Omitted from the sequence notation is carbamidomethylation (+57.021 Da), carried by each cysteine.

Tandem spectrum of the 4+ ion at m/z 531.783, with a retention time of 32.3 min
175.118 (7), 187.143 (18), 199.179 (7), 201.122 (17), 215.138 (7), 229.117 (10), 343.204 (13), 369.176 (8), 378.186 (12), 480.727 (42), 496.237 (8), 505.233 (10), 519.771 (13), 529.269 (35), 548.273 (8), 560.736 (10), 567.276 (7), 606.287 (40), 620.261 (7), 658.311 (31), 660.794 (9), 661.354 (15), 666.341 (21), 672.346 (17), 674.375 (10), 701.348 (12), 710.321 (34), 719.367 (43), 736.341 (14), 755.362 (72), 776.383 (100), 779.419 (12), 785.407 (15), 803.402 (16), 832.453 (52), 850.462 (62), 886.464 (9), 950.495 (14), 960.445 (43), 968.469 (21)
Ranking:
1. TLQLLEALHHNVPEGEAPR (fairly confident, 90%)
Theoretical neutral mass: 2123.1124 Da; Bond coverage: 7 of 18; Observed mass: 2123.103 Da
Identified fragments: y1 175.118, a2 187.143, b2 215.138, y3 343.204, y7-H2O++ 369.176, y7++ 378.186, y5 529.269, y6 658.311, y7 755.362, y9 968.469

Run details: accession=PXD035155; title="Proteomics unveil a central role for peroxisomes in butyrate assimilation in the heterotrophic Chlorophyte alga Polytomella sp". Sample organism: Polytomella sp. SAG 198.80. Experimental condition: strain: SAG 198.80; material: cells; medium: HAP medium with acetate (1 gC/L); time: exponential growth phase. Protease for the digest: trypsin. MS/MS acquired on Q Exactive HF.